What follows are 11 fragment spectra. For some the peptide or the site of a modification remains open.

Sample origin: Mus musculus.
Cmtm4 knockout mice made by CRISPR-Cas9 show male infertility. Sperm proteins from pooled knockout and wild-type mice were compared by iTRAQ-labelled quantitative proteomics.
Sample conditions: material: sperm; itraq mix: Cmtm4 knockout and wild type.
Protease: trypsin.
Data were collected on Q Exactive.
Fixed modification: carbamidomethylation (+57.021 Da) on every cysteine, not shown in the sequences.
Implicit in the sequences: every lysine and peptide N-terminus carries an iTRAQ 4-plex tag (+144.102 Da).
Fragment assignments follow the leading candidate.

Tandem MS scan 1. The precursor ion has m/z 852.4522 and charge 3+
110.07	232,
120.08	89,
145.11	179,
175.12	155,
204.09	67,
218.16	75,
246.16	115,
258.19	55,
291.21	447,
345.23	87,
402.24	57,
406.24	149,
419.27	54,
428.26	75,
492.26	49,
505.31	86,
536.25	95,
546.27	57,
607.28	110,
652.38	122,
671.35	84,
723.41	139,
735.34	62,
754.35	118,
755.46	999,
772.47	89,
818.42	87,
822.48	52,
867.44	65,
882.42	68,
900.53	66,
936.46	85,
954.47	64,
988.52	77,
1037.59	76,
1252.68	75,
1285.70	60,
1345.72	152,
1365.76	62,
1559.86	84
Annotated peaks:
imm H: 110.07
imm F: 120.08
cleaved tag: 145.11
y_1+: 175.12
y_3+: 402.24
b_3+: 536.25
b_8++: 546.27
b_4+: 607.28
b_5+: 754.35
y_7+: 772.47
b_6+: 867.44
y_8+: 900.53
b_7-H2O+: 936.46
b_7+: 954.47
y_9+: 1037.59
y_11+: 1252.68
y_12+: 1365.76
Proposed peptide: FEN(deam)AFLSHVISQHQSLLGNIR (confidence 95%)
Modifications: deamidation on N3
Elemental formula: C112[13C]3H179N32[15N]O33
Cleavages seen: 13 of 20
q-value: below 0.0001
Organism: Mus musculus
Observed mass: 2554.335 Da

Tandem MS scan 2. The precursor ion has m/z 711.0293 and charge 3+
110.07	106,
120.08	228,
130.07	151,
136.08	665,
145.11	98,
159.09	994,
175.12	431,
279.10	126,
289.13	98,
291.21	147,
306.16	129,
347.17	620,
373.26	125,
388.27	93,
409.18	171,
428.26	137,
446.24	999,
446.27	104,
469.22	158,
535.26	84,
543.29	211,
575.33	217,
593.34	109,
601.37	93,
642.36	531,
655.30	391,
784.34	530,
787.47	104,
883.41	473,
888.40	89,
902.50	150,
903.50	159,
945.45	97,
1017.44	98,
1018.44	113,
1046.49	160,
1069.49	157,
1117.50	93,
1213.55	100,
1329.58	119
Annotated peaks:
imm H: 110.07
imm Y: 136.08
cleaved tag: 145.11
y_1+: 175.12
y_3+: 373.26
b_6++: 409.18
y_5+: 601.37
y_7+: 787.47
b_7+: 888.40
y_8+: 902.50
y_8+ isotope: 903.50
b_8+: 1017.44
b_8+ isotope: 1018.44
Proposed peptide: GHYT(fo)EGAELVDSVLDVVR (confidence 35%) or something unlisted (confidence 65%)
Observed mass: 2130.066 Da

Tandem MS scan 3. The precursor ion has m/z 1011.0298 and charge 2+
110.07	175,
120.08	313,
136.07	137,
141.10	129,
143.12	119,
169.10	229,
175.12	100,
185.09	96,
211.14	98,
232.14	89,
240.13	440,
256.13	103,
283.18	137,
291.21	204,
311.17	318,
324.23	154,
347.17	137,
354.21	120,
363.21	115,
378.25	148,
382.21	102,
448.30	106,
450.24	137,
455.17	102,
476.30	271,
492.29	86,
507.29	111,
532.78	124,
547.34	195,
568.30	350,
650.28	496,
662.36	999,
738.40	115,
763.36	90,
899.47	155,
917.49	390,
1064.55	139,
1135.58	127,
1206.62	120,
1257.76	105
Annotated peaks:
imm F: 120.08
int. AAP: 240.13
int. PSA: 256.13
int. AAAP: 311.17
b_2+: 363.21
int. PAAAA: 382.21
a_3+: 448.30
b_3+: 476.30
b_4+: 547.34
b_5+: 662.36
b_8-H2O+: 899.47
b_8+: 917.49
b_9+: 1064.55
b_10+: 1135.58
b_11+: 1206.62
Proposed peptide: AFLADPSAFAAAAPAAAATTA (confidence 90%)
Modifications: only the fixed ones
Elemental formula: C89[13C]3H141N22[15N]O28
Cleavages seen: 8 of 20
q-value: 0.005
Organism: Mus musculus
Observed mass: 2020.045 Da
Specificity: one end was not made by the enzyme

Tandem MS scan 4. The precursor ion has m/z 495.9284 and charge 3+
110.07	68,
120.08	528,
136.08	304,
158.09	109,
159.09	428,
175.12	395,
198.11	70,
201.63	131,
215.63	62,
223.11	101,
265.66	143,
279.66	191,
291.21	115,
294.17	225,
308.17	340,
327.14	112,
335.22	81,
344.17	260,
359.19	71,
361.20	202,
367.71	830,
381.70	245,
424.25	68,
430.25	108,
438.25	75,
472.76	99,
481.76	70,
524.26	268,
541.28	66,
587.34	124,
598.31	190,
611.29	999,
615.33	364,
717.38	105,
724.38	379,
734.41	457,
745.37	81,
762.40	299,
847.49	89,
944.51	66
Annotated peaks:
imm F: 120.08
imm Y: 136.08
y_1-NH3+: 158.09
imm W: 159.09
y_1+: 175.12
b_2++: 215.63
b_3++: 279.66
b_4++: 308.17
y_2-NH3+: 344.17
y_2+: 361.20
b_5++: 381.70
b_2+: 430.25
b_6++: 438.25
b_7-H2O++: 472.76
b_7++: 481.76
y_3+: 524.26
b_3-NH3+: 541.28
a_4+: 587.34
b_4-NH3+: 598.31
y_4+: 611.29
b_4+: 615.33
y_5+: 724.38
a_5+: 734.41
b_5-NH3+: 745.37
b_5+: 762.40
b_7-H2O+: 944.51
Proposed peptide: REQGFLSYWR (confidence 99%)
Modifications: only the fixed ones
Elemental formula: C66[13C]3H100N19[15N]O17
Cleavages seen: 8 of 9
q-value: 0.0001
Organism: Mus musculus
Observed mass: 1484.763 Da
Specificity: one end was not made by the enzyme

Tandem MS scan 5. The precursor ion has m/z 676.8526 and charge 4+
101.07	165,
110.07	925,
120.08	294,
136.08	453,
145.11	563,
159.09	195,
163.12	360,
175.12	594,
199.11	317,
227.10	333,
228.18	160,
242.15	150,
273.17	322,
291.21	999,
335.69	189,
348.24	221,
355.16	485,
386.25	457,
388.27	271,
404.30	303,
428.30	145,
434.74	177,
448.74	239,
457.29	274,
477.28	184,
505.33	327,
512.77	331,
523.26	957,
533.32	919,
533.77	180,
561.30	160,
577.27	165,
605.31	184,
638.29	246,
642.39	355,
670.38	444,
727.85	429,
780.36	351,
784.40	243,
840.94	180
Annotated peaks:
imm Q: 101.07
imm H: 110.07
imm F: 120.08
imm Y: 136.08
cleaved tag: 145.11
y_1+: 175.12
int. PE-CO: 199.11
int. PE: 227.10
int. QL: 242.15
b_1+: 273.17
b_4++: 335.69
int. PEQ: 355.16
b_2+: 386.25
b_6++: 448.74
a_3+: 505.33
b_7++: 512.77
y_4+: 523.26
b_3+: 533.32
y_5+: 638.29
a_4+: 642.39
b_4+: 670.38
y_12++: 727.85
y_7+: 780.36
y_13++: 784.40
y_14++: 840.94
Proposed peptide: QLFHPEQLITGKEDAAN(deam)NYAR (confidence 98%)
Modifications: deamidation on N17
Elemental formula: C114[13C]6H186N32[15N]2O37
Cleavages seen: 12 of 20
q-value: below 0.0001
Observed mass: 2703.381 Da

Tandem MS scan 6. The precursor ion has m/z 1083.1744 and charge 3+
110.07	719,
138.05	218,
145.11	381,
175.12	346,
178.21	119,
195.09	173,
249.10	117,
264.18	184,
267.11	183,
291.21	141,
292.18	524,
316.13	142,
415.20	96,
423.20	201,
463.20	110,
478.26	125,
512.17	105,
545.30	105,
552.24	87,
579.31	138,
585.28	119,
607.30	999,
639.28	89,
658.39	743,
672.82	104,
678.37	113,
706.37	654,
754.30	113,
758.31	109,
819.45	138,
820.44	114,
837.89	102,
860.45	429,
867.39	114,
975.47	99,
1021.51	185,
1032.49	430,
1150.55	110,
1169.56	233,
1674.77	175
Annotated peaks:
imm H: 110.07
cleaved tag: 145.11
y_1+: 175.12
int. HG: 195.09
int. EH-H2O: 249.10
a_1+: 264.18
int. EH: 267.11
b_1+: 292.18
int. WE: 316.13
int. WEV: 415.20
int. HGID: 423.20
b_2+: 478.26
y_4+: 545.30
a_3+: 579.31
y_10++: 585.28
b_3+: 607.30
y_5+: 658.39
b_10++: 672.82
a_4+: 678.37
b_4+: 706.37
b_5+: 819.45
y_15++: 837.89
y_7+: 860.45
y_8+: 975.47
b_7+: 1021.51
y_9+: 1032.49
b_8+: 1150.55
y_10+: 1169.56
y_15+: 1674.77
Proposed peptide: FWEVISDEHGIDPTGSYHGDSDLQLER as its M+1 isotope (confidence 99%)
Modifications: only the fixed ones
Elemental formula: C140[13C]3H208N37[15N]O49
Cleavages seen: 16 of 26
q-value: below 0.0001
Observed mass: 3246.501 Da (M+1 peak)

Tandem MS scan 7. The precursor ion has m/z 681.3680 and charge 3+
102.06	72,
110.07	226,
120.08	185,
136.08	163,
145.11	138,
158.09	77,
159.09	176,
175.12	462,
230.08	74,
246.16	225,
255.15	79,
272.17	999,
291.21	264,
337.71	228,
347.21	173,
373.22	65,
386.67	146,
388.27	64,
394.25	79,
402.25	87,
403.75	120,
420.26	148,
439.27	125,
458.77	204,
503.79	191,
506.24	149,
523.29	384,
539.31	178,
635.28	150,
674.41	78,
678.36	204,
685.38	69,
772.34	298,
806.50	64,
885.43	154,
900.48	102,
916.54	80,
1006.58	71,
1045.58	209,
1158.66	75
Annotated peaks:
imm E: 102.06
imm F: 120.08
imm Y: 136.08
cleaved tag: 145.11
y_1-NH3+: 158.09
y_1+: 175.12
y_2-NH3+: 255.15
y_2+: 272.17
b_3++: 347.21
int. KE: 402.25
b_4++: 403.75
b_5++: 439.27
b_6++: 503.79
b_7++: 539.31
b_9++: 678.36
b_4+: 806.50
b_6+: 1006.58
Proposed peptide: FKEIAEAYDVLSDPR as its M+1 isotope (confidence 99%)
Modifications: only the fixed ones
Elemental formula: C87[13C]6H145N21[15N]2O28
Cleavages seen: 8 of 14
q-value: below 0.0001
Organism: Mus musculus
Observed mass: 2041.082 Da (M+1 peak)

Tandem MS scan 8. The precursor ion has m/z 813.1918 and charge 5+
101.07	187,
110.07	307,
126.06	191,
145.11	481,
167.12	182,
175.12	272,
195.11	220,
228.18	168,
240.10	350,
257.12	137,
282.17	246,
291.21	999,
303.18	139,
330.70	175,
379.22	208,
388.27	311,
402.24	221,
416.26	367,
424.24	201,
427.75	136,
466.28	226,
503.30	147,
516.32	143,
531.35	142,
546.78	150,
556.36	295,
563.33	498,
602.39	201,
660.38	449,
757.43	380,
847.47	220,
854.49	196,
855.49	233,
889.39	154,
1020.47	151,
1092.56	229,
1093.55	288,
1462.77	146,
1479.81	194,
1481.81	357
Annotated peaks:
imm Q: 101.07
imm H: 110.07
cleaved tag: 145.11
y_1+: 175.12
y_5++: 282.17
b_2+: 303.18
y_6++: 330.70
y_7++: 379.22
a_3+: 388.27
b_3+: 416.26
y_8++: 427.75
y_4+: 466.28
y_5+: 563.33
y_6+: 660.38
y_7+: 757.43
y_8+: 854.49
y_8+ isotope: 855.49
Proposed peptide: GTIWCEQ(deam)PAPSSSHQHQHQQQQQQQPPPPPPPPR as its M+1 isotope (confidence 60%) or something unlisted (confidence 40%)
Observed mass: 4060.923 Da (M+1 peak)

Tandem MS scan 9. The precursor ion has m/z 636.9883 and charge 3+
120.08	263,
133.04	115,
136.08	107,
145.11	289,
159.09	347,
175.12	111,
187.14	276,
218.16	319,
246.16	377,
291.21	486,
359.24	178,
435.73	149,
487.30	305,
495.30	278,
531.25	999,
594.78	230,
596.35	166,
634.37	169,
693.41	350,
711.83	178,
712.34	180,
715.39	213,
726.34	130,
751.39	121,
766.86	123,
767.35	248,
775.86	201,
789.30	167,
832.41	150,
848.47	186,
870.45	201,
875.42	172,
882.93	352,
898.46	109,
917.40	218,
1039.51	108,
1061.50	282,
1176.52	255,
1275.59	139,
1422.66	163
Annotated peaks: none made
Proposed peptide: no confident match
Observed mass: 1907.943 Da

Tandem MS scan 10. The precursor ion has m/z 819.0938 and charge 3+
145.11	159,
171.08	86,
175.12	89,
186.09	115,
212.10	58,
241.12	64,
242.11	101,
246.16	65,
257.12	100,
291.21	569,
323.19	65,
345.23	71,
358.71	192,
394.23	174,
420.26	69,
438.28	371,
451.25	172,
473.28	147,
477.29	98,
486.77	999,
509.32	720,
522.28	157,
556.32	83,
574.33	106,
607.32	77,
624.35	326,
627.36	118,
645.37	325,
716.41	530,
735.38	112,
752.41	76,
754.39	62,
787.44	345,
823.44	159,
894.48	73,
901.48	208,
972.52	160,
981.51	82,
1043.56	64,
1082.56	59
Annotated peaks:
cleaved tag: 145.11
int. AN: 186.09
b_1+: 246.16
int. AAN: 257.12
y_1+: 291.21
b_2+: 345.23
y_2+: 438.28
b_3+: 473.28
y_3+: 509.32
b_4-H2O+: 556.32
b_4+: 574.33
y_4-NH3+: 607.32
y_4+: 624.35
b_5-H2O+: 627.36
b_5+: 645.37
b_6+: 716.41
y_5-NH3+: 735.38
y_5+: 752.41
b_7+: 787.44
y_6+: 823.44
y_7+: 894.48
b_8+: 901.48
b_9+: 972.52
y_8+: 981.51
b_10+: 1043.56
y_9+: 1082.56
Proposed peptide: TVQTAAANAASTAATSAAQN(deam)AFK (confidence 99%)
Modifications: deamidation on N20
Elemental formula: C98[13C]6H171N29[15N]2O37
Cleavages seen: 19 of 22
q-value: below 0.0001
Organism: Mus musculus
Observed mass: 2454.260 Da

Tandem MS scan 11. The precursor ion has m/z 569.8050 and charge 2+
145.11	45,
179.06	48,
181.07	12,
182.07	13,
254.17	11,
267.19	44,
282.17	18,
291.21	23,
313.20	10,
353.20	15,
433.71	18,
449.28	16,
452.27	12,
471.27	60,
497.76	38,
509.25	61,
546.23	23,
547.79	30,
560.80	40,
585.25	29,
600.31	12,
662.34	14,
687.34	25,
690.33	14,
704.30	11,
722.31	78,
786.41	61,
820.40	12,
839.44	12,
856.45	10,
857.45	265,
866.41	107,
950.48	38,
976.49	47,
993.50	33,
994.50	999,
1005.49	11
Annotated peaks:
cleaved tag: 145.11
a_1+: 254.17
b_1+: 282.17
y_1+: 291.21
b_2+: 353.20
y_3+: 449.28
b_3+: 452.27
precursor-H2O++: 560.80
y_4+: 600.31
a_5+: 662.34
y_5+: 687.34
b_5+: 690.33
y_6+: 786.41
y_7-H2O+: 839.44
y_7+: 857.45
Proposed peptide: HAVSEGTK with a sodium ion in place of a proton (+21.982 Da); the site is not settled (confidence 90%)
Observed mass: 1137.595 Da